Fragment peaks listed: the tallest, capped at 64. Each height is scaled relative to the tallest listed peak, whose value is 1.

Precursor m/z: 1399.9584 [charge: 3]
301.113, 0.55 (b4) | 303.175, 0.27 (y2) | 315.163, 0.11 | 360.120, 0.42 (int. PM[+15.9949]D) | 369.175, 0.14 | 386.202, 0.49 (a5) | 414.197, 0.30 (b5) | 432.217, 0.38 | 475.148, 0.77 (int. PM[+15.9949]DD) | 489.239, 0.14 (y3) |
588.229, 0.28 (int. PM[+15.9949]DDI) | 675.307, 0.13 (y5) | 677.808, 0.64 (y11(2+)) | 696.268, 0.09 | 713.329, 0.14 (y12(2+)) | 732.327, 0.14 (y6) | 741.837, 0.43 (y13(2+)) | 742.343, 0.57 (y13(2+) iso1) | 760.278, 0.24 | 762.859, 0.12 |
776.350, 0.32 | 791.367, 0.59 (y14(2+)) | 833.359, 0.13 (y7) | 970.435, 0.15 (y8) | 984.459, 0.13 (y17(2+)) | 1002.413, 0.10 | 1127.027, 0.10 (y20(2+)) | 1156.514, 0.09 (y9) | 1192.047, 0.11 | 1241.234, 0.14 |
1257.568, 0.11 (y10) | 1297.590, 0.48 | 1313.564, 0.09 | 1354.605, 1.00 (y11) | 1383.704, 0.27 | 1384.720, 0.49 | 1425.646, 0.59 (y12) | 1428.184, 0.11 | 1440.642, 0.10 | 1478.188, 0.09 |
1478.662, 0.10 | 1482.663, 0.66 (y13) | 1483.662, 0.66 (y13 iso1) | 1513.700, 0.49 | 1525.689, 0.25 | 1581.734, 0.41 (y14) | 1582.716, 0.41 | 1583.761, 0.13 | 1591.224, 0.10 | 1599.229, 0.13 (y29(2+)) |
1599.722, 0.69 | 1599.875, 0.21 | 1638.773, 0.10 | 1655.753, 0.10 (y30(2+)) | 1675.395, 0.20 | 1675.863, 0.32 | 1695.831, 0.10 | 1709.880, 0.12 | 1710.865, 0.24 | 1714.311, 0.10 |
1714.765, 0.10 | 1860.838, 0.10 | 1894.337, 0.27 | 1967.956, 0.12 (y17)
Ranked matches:
1. AGGDLPM[+15.9949]DDIGDATNEEVEGLDC[+57.0215]LIVGAPTWHTGADE[+57.0215]QR - less likely
2. AGGDLPM[+15.9949]DDIGDATNEEVEGLDC[+57.0215]LIVGAPTWH[+57.0215]TGADEQR - less likely
3. AGGDLPM[+15.9949]DDIGDATNEEVEGLDC[+57.0215]LIVGAPTWHTGAD[+57.0215]EQR - less likely
The doubt is over which residue is modified.
Neutral mass: 4196.853 Da

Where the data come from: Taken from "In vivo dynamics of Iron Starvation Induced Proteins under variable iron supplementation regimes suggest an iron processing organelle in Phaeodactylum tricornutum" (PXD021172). The sample was obtained from Phaeodactylum tricornutum. Recorded for this sample: material: cells. Peptides were generated by digestion with trypsin. Measured on Q Exactive Plus.